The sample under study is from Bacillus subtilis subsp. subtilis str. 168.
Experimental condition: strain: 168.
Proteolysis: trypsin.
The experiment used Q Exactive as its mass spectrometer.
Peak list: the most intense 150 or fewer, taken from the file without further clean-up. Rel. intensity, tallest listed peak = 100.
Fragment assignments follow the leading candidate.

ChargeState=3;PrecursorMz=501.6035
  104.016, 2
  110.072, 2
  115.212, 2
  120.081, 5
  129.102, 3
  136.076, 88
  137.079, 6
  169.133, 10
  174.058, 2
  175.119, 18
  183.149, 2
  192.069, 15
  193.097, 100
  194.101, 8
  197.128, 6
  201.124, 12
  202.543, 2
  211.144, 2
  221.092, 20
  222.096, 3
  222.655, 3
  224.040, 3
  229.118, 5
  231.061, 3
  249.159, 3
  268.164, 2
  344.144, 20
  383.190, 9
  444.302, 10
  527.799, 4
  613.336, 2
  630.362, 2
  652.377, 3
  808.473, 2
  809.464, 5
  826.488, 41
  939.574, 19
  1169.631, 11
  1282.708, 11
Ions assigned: a2+ 193.097; immonium Y 136.076; y7+ 826.488; b2+ 221.092; LDD internal 344.144; y8+ 939.574; y1+ 175.119; LD-CO internal 201.124; y10+ 1169.631; y11+ 1282.708; y3+ 444.302; PV-CO internal 169.133; PVAD internal 383.190; a2+ M+1 194.101; immonium Y M+1 137.079; PV internal 197.128; LD internal 229.118; y7-NH3+ 809.464; y9++ 527.799; y3++ 222.655; b2+ M+1 222.096; DD internal 231.061; PVADIR internal 652.377; y7-H2O+ 808.473; PVA internal 268.164; y5-NH3+ 613.336; IP-CO internal 183.149; y5+ 630.362; IP internal 211.144
Possible peptides:
#1 GYLDDIPVADIRR, probability 99%
PTMs: none
Theoretical neutral mass: 1501.7889 Da
Matched intensity: 92%
Protein match: ATP synthase subunit alpha (atpA, P37808)
Location: 443-455
Organism: Bacillus subtilis
Precursor neutral mass: 1501.789 Da
Order not shown by the fragments: G1-Y2, P7-V8, A9-D10, I11-R12